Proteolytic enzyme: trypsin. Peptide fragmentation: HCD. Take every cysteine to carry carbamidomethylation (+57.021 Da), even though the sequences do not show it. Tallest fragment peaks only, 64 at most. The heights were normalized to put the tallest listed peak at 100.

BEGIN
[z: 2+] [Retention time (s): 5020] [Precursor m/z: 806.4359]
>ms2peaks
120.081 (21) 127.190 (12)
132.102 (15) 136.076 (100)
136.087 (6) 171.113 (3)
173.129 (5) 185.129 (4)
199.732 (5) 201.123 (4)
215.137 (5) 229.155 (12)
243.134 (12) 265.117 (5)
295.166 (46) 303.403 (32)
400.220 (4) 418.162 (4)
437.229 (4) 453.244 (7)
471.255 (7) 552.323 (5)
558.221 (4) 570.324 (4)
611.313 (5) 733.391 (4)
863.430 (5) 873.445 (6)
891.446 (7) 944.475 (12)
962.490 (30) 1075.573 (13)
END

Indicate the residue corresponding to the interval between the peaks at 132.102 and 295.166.
Difference 163.064, in line with tyrosine (Y) (residue mass 163.063).

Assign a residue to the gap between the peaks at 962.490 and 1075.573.
Gap: 113.083 | Match: leucine or isoleucine (L/I) | Residue mass: 113.084

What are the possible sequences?
VGATAAVYSAAILEYL (prob. 0.99)

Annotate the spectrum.
y1+	132.10
y2+	295.17
b5+	400.22
b6+	471.26
b7+	570.32
b8+	733.39
b10+	891.45
b11+	962.49
b12+	1075.57
b6-H2O+	453.24
b7-H2O+	552.32
b10-H2O+	873.45
b11-H2O+	944.48
int AV	171.11
int AI	185.13
int LE	243.13
imm. Y	136.08

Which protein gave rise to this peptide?
Histone H2A (H2A.F, A0A2B4RVM0), residues 46 to 61.

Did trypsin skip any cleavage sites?
No missed cleavages.